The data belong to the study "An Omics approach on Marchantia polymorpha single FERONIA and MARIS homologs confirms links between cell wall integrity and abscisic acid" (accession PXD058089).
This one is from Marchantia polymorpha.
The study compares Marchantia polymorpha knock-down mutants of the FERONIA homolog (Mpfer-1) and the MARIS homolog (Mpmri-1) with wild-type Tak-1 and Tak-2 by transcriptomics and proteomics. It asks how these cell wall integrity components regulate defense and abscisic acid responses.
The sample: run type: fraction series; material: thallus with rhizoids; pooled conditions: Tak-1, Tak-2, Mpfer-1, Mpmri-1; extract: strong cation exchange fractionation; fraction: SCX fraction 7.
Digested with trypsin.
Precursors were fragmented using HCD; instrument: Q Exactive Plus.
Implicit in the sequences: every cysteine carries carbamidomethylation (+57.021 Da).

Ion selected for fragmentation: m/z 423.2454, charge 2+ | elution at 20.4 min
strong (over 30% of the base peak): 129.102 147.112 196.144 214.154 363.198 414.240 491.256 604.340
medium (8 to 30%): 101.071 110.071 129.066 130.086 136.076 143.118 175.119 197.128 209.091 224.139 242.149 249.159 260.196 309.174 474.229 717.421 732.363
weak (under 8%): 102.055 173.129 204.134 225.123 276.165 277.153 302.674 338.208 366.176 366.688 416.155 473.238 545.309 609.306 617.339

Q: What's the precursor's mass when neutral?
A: Mass (neutral) 844.476 Da, computed as (m/z − 1.00728) × 2.

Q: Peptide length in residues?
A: A total of 7 residues.

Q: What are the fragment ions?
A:
m/z 175.119: y1
m/z 276.165: y2
m/z 363.198: y3
m/z 491.256: y4
m/z 604.340: y5
m/z 302.674: y5²⁺
m/z 717.421: y6
m/z 242.149: b2
m/z 474.229: y4-NH3
m/z 224.139: b2-H2O
m/z 225.123: b2-NH3
m/z 338.208: b3-NH3
m/z 101.071: a1
m/z 214.154: a2
m/z 414.240: precursor-H2O²⁺

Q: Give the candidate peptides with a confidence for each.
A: QLIQSTR
Certainty: firm, 99%

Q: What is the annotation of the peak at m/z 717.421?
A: The m/z 717.421 peak is y6, meaning the last 6 residues (LIQSTR), charge 1+.

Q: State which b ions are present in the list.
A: b2.

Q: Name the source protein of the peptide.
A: Nitronate monooxygenase domain-containing protein (AXG93_1130s1050, A0A176VHL1), residues 157 to 163; number of other genes with the same peptide: 1.

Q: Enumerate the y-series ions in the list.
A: y1, y2, y3, y4, y5 and y6.